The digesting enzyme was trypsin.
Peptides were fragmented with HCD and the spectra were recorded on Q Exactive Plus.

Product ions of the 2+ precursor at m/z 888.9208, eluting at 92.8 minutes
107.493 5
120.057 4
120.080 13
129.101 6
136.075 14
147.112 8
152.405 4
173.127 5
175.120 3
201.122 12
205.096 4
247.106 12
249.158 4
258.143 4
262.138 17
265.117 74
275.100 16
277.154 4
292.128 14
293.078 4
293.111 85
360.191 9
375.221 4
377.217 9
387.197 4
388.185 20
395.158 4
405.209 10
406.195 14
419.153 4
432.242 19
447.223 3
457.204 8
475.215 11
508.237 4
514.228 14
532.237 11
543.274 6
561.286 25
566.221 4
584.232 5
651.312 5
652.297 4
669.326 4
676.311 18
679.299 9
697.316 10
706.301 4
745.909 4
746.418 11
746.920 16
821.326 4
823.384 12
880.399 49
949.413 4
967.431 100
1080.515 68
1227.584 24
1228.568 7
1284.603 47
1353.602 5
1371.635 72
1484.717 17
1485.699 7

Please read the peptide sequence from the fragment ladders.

Precursor m/z 888.9208 at 2+ works out to 1775.827 Da neutral mass.

The y series is read from the C-terminus and starts from water plus a proton (19.018):
y1 147.112: +128.094 = K
y2 262.138: +115.026 = D
y3 375.221: +113.083 = L/I
y4 432.242: +57.021 = G
y5 561.286: +129.044 = E
y6 676.311: +115.025 = D
y7 823.384: +147.073 = F
y8 880.399: +57.015 = G
y9 967.431: +87.032 = S
y10 1080.515: +113.084 = L/I
y11 1227.584: +147.069 = F
y12 1284.603: +57.019 = G
y13 1371.635: +87.032 = S
y14 1484.717: +113.082 = L/I
Delta mass, final y ion to intact peptide (MH+): 292.12 = a gap consistent with E + Y

b series (read from the N-terminus; start 1.007, a proton):
b2 293.111: +292.104 = a gap consistent with E + Y
b3 406.195: +113.084 = L/I
b? 697.316: +291.121 = a gap consistent with Q + Y

Result: {292.104}LSGFLSGFDEGLDK, incomplete where a mass is shown. Leu and Ile weigh the same, so both are written L.

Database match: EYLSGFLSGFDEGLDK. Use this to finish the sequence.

Gap 292.104 -> EY (292.106)
The whole peptide comes to 1775.825 Da, against 1775.827 measured.

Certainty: confident
Interpreted peaks: 147.112 = y1 | 262.138 = y2 | 375.221 = y3 | 432.242 = y4 | 561.286 = y5 | 676.311 = y6 | 823.384 = y7 | 880.399 = y8 | 967.431 = y9 | 1080.515 = y10 | 1227.584 = y11 | 1284.603 = y12 | 1371.635 = y13 | 1484.717 = y14 | 293.111 = b2 | 406.195 = b3 | 697.316 = b6 | 129.101 = y1-H2O | 543.274 = y5-H2O | 949.413 = y9-H2O | 275.100 = b2-H2O | 388.185 = b3-H2O | 475.215 = b4-H2O | 532.237 = b5-H2O | 679.299 = b6-H2O | 265.117 = a2 | 173.127 = internal LS-CO | 201.122 = internal LS | 205.096 = internal GF | 249.158 = internal YL-CO | 258.143 = internal LSG | 277.154 = internal YL | 292.128 = internal SGF | 405.209 = internal LSGF | 120.080 = imm(F) | 136.075 = imm(Y)